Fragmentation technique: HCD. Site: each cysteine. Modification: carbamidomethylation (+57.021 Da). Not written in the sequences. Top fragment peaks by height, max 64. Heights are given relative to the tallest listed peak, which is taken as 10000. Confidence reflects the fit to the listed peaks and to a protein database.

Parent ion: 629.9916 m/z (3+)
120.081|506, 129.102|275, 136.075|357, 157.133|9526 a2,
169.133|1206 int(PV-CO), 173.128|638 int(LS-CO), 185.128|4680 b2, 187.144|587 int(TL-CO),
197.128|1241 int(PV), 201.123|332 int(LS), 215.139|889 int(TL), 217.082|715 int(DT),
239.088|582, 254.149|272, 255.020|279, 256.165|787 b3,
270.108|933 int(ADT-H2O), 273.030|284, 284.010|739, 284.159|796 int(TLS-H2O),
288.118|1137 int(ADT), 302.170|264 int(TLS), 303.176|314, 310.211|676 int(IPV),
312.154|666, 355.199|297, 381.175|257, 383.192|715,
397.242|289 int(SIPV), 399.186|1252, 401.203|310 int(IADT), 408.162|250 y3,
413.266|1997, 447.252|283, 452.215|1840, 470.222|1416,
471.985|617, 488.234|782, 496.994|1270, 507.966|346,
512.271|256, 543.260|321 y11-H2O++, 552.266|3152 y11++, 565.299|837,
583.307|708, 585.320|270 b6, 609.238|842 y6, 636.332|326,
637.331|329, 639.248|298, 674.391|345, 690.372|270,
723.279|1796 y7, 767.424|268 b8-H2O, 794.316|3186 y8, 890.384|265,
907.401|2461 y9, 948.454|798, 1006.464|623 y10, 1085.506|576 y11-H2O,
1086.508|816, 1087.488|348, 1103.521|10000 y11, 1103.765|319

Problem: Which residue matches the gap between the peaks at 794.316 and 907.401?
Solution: The interval measures 113.085 and matches leucine or isoleucine (L/I), residue mass 113.084.

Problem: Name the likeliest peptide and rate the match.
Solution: AIADTLSIPVIANGGSHDH
Certainty: confident

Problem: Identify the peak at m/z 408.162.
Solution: The signal at m/z 408.162 corresponds to y3, namely the last 3 residues (HDH), charge 1+.

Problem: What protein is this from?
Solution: tRNA-dihydrouridine(20) synthase [NAD(P)+]-like (DUS2, Q9NX74), residues 202 to 220.